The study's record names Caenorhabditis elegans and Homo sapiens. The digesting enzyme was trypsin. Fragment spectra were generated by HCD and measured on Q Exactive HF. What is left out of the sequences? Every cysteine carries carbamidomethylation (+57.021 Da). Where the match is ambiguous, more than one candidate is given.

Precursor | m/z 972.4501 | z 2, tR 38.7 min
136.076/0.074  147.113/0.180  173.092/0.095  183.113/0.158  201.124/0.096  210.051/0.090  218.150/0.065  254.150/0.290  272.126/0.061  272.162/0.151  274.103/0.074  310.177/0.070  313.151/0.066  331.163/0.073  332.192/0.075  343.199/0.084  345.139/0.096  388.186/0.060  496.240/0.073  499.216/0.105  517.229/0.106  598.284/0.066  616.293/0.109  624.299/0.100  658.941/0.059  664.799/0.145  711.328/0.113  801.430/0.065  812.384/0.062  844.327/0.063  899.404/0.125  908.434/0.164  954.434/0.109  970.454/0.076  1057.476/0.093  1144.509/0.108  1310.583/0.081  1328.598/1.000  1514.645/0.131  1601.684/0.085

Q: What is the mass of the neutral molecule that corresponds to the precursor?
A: By the relation M = (m/z − 1.00728) × 2, M is 1942.886 Da.

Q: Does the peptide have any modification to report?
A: Negative.

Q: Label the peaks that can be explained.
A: {"147.113": "y1", "310.177": "y2", "496.240": "y4", "624.299": "y5", "711.328": "y6", "812.384": "y7", "899.404": "y8", "970.454": "y9", "1057.476": "y10", "1144.509": "y11", "1328.598": "y13", "664.799": "y13^2", "1514.645": "y15", "1601.684": "y16", "201.124": "b2", "272.162": "b3", "343.199": "b4", "616.293": "b7", "1310.583": "y13-18", "183.113": "b2-18", "254.150": "b3-18", "598.284": "b7-18", "173.092": "internal-TA", "272.126": "internal-PSS", "274.103": "internal-SGE", "331.163": "internal-TAAS", "345.139": "internal-ASGE", "517.229": "internal-PSSSAS", "136.076": "imm Y"}

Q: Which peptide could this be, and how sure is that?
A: VTAASGEPSSSASTSQDAYK [99%]

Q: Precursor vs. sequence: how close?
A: Theoretical m/z 972.4451; mass error +5.2 ppm.